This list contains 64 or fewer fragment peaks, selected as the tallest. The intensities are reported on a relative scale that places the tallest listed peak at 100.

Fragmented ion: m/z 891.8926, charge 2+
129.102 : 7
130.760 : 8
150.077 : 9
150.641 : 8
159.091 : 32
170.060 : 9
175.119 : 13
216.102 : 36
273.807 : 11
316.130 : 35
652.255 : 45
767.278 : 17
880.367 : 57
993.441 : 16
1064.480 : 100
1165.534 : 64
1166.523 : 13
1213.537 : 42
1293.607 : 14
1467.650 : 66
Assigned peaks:
mz,ion
175.12,y1 +R
652.26,y5
767.28,y6 +D
880.37,y7 +L
993.44,y8 +L
1064.48,y9 +A
1165.53,y10 +T
1293.61,y11 +Q
1467.65,y13 +SS
316.13,b2 +WE
159.09,imm(W)
Peptide: WESSQTALLDMC[Carbamidomethyl]GER, near certain
PTMs: carbamidomethylation on C12 | Mass error: -0.3 ppm | Explained intensity: 76% | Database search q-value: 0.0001 | From protein: Gamma-taxilin (LOC113499300, A0A7E5W4D6) | Observed mass: 1781.771 Da | Stretches of unproven order: W1-E2, M11-E14

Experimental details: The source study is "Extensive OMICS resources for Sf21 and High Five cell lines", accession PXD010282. The study covers Spodoptera frugiperda and Trichoplusia ni. Sample details: strain: High Five; material: cells; extract: tryptic peptides, high pH reversed-phase prefractionated; method: MaxQuant Andromeda peak list, HCD FTMS. For digestion, trypsin was used. The peak lists were processed by MaxQuant, which moves fragments of known charge to their 1+ m/z.